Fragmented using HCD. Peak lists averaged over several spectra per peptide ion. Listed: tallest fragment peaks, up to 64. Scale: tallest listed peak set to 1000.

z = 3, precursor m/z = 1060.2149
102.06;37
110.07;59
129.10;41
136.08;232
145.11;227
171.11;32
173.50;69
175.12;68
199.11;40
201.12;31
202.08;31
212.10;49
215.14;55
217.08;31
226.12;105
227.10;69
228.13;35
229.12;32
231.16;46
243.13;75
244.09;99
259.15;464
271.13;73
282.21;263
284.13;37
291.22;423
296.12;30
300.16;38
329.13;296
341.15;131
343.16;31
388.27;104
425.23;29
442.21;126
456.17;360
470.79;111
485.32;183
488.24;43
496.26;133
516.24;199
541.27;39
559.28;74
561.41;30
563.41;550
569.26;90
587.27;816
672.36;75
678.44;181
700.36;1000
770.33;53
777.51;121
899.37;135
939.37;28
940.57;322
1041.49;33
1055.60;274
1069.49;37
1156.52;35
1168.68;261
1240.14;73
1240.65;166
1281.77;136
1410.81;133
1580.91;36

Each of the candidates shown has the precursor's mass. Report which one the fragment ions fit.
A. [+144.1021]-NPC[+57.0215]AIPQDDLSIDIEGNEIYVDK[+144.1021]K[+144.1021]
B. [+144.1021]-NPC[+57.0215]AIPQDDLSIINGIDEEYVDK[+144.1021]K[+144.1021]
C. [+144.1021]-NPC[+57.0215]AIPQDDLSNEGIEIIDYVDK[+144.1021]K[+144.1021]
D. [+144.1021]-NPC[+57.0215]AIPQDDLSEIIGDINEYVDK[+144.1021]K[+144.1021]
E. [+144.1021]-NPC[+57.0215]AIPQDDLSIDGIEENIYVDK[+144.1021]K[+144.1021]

[+144.1021]-NPC[+57.0215]AIPQDDLSNEGIEIIDYVDK[+144.1021]K[+144.1021], labeled C. Matching b and y ions: 12 for A, 12 for B, 17 for C, 12 for D and 12 for E.

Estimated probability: 99%
Peak labels: y1 (291.22); y2 (563.41); y2²⁺ (282.21); y3 (678.44); y4 (777.51); y5 (940.57); y5²⁺ (470.79); y6 (1055.60); y7 (1168.68); y8 (1281.77); y9 (1410.81); y11 (1580.91); y19²⁺ (1240.14); b1 (259.15); b3 (516.24); b4 (587.27); b5 (700.36); b4-H2O (569.26); a1 (231.16); a3 (488.24); a4 (559.28); a5 (672.36); GI internal (171.11); LS internal (201.12); SN internal (202.08); IE-CO internal (215.14); PQ internal (226.12); DL internal (229.12); IE internal (243.13); QD internal (244.09); EGI internal (300.16); PC[+57.0215]A internal (329.13); PQD internal (341.15); PC[+57.0215]AI internal (442.21); PQDD internal (456.17); imm(E) (102.06); imm(Y) (136.08); cleaved tag (145.11); y19²⁺+i (1240.65)